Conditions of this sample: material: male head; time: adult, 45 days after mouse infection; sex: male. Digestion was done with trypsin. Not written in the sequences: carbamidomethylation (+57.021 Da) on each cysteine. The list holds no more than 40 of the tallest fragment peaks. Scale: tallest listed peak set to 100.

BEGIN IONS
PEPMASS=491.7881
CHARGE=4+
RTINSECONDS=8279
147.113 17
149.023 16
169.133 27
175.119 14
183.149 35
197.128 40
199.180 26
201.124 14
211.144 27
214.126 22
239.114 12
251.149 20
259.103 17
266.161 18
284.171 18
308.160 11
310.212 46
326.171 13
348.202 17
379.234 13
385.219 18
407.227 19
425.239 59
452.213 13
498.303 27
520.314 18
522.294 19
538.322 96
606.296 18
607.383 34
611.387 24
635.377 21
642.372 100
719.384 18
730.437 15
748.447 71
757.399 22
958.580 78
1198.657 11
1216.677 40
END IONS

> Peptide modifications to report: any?
No modifications to list.

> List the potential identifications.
{"LPVIDPISGNPLHILTHK": "confident"}

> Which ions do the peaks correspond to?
{"b5": 538.322, "y8": 958.580, "internal-PVID": 425.239, "b3": 310.212, "internal-PV": 197.128, "a2": 183.149, "a6": 607.383, "internal-PV-CO": 169.133, "b2": 211.144, "y4": 498.303, "y5": 611.387, "b6": 635.377, "internal-LH": 251.149, "internal-PVIDP": 522.294, "y2": 284.171, "y3": 385.219, "y2-H2O": 266.161, "b5-H2O": 520.314, "internal-SGN": 259.103, "y1": 147.113, "internal-PLH": 348.202, "internal-IS": 201.124, "internal-IDP": 326.171, "internal-TH": 239.114, "y11-H2O": 1198.657}

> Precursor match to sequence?
Calculation gives m/z 491.7886, hence an error of -1.1 ppm.

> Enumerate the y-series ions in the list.
y1, y2, y3, y4, y5 and y8.